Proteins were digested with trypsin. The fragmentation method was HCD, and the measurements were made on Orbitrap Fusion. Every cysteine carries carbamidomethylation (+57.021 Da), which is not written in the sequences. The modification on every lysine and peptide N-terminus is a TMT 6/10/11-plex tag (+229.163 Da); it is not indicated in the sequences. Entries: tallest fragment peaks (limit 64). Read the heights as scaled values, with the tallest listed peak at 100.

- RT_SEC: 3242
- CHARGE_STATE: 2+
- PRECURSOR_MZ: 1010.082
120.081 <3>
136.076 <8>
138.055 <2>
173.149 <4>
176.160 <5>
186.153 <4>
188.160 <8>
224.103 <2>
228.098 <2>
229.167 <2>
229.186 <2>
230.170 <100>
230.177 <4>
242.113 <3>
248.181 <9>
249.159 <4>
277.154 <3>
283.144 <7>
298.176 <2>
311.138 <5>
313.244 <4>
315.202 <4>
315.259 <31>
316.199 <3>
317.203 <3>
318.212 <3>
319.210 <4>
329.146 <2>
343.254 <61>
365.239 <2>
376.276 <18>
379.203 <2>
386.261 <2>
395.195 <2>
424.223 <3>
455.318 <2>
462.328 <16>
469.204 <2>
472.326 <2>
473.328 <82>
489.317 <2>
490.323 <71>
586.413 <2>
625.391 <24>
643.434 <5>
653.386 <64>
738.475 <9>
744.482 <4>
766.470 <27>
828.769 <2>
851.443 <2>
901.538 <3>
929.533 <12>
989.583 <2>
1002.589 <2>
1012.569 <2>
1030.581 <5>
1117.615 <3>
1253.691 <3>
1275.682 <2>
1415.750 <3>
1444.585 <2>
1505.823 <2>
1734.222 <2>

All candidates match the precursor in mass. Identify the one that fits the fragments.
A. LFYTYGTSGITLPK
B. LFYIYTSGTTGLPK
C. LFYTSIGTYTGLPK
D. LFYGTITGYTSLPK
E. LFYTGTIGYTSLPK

B = LFYIYTSGTTGLPK.

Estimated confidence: 0.99
Ion assignments: 120.081 (imm F); 136.076 (imm Y); 230.170 (cleaved tag); 249.159 (internal YI-CO); 277.154 (internal YI); 283.144 (internal FY-CO); 311.138 (internal FY); 315.259 (a1+); 343.254 (b1+); 376.276 (y1+); 424.223 (internal FYI); 455.318 (y2-H2O+); 462.328 (a2+); 473.328 (y2+); 490.323 (b2+); 586.413 (y3+); 625.391 (a3+); 643.434 (y4+); 653.386 (b3+); 738.475 (a4+); 744.482 (y5+); 766.470 (b4+); 901.538 (a5+); 929.533 (b5+); 989.583 (y8+); 1002.589 (a6+); 1012.569 (b6-H2O+); 1030.581 (b6+); 1117.615 (b7+); 1253.691 (y10+); 1275.682 (b9+); 1415.750 (b11-H2O+)